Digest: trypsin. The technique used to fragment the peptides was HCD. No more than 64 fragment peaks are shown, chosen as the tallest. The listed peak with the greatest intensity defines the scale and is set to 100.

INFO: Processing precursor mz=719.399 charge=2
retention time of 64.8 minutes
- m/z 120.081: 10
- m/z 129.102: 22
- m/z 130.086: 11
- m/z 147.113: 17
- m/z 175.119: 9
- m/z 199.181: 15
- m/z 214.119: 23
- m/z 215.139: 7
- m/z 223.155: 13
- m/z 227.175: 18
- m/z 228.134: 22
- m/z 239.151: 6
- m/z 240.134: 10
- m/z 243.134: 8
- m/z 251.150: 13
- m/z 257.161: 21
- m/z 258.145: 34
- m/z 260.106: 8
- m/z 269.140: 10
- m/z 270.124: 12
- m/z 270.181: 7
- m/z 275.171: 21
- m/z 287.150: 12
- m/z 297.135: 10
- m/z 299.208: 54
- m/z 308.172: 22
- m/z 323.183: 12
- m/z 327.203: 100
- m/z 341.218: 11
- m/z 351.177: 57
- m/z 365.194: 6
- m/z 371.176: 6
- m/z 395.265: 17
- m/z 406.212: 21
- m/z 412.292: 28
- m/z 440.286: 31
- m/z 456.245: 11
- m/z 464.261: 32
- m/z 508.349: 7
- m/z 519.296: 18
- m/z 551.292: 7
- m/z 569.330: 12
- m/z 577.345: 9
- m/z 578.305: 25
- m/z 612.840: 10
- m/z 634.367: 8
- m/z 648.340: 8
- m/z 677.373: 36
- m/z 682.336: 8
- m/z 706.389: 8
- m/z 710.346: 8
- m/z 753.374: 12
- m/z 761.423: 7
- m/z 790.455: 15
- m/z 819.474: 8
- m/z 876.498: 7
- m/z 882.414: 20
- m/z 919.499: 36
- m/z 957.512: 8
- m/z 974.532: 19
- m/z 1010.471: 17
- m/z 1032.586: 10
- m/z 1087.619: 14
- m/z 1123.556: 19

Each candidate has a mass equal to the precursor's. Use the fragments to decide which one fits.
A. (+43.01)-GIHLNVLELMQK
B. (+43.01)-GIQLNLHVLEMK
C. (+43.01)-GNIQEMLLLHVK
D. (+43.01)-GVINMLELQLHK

A fits best.

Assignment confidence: 0.99
What each peak is: 129.102 y1-18 | 130.086 y1-17 | 147.113 y1 | 214.119 b2 | 257.161 y2-18 | 258.145 y2-17 | 275.171 y2 | 323.183 a3 | 327.203 int. LNV | 351.177 b3 | 365.194 int. HLN | 406.212 y3 | 440.286 int. LNVL | 456.245 int. NVLE | 464.261 b4 | 519.296 y4 | 578.305 b5 | 612.840 y10^2 | 648.340 y5 | 677.373 b6 | 761.423 y6 | 790.455 b7 | 919.499 b8 | 957.512 y8-17 | 974.532 y8 | 1032.586 b9 | 1087.619 y9